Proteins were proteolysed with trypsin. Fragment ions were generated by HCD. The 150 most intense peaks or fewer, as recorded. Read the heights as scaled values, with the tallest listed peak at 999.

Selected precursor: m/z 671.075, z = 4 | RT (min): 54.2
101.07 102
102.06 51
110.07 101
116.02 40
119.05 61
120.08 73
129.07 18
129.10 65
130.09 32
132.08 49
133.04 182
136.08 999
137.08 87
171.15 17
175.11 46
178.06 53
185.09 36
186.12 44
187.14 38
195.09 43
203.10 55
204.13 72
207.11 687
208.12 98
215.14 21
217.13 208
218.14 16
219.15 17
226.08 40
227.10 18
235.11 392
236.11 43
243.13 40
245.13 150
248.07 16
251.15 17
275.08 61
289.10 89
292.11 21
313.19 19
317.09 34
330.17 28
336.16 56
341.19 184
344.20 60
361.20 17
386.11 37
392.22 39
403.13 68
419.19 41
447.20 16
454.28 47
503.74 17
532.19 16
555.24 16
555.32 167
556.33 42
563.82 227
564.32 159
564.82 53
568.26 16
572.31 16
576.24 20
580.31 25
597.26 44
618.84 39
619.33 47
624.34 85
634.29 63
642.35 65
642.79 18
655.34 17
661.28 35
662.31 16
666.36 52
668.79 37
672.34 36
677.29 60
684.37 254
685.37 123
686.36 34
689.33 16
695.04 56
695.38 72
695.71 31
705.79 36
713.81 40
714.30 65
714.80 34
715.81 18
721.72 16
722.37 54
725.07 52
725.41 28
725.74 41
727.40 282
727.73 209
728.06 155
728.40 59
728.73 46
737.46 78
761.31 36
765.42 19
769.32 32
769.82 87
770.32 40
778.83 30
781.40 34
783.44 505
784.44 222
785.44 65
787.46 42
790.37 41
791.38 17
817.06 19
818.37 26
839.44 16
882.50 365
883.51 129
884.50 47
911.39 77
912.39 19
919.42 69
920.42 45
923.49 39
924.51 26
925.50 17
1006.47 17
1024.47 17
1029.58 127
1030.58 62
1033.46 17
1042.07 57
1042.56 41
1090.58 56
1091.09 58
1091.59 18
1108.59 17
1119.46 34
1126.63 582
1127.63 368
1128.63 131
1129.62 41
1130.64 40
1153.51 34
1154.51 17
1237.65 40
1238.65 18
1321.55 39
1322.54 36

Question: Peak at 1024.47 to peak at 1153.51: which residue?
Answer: The gap is 129.04, which matches glutamate (E), residue mass 129.04.

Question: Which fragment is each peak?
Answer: y2 204.13, y3 341.19, y4 454.28, y5 555.32, y6 684.37, y7 783.44, y7++ 392.22, y8 882.50, y9 1029.58, y10 1126.63, y10++ 563.82, b2 235.11, b3 336.16, b8 911.39, b9 1024.47, b10 1153.51, b12++ 714.30, y1-H2O 129.10, y1-NH3 130.09, y2-H2O 186.12, y6-H2O 666.36, y7-H2O 765.42, y11-NH3 1237.65, y11-H2O++ 618.84, y11-NH3++ 619.33, b4-H2O 419.19, b8-H2O++ 447.20, b9-H2O 1006.47, b9-H2O++ 503.74, b10-H2O++ 568.26, b12-NH3++ 705.79, b13-H2O++ 769.32, a2 207.11, TT-CO internal 175.11, TT-H2O internal 185.09, TL-CO internal 187.14, HG internal 195.09, TT internal 203.10, TL internal 215.14, PF-CO internal 217.13, EL internal 243.13, PF internal 245.13, LH internal 251.15, NC(cam) internal 275.08, C(cam)Q internal 289.10, VET internal 330.17, PFV internal 344.20, PFVVE internal 572.31, imm Q 101.07, imm E 102.06, imm H 110.07, imm F 120.08, imm C(cam) 133.04, imm Y 136.08, imm Y M+1 137.08, a2 M+1 208.12, PF-CO internal M+1 218.14, b2 M+1 236.11, y5 M+1 556.33, y10++ M+1 564.32, y10++ M+2 564.82, y6 M+1 685.37, b12++ M+1 714.80, y7 M+1 784.44, y7 M+2 785.44, y8 M+1 883.51, b8 M+1 912.39, y9 M+1 1030.58, y10 M+1 1127.63, y10 M+2 1128.63, b10 M+1 1154.51, y11-NH3 M+1 1238.65

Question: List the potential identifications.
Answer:
  YATTGKC(cam)ELENC(cam)QPFVVETLHGK, almost certain, 99%

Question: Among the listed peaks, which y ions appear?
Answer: y2, y3, y4, y5, y6, y7, y8, y9 and y10.

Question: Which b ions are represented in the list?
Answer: b2, b3, b8, b9, b10 and b12.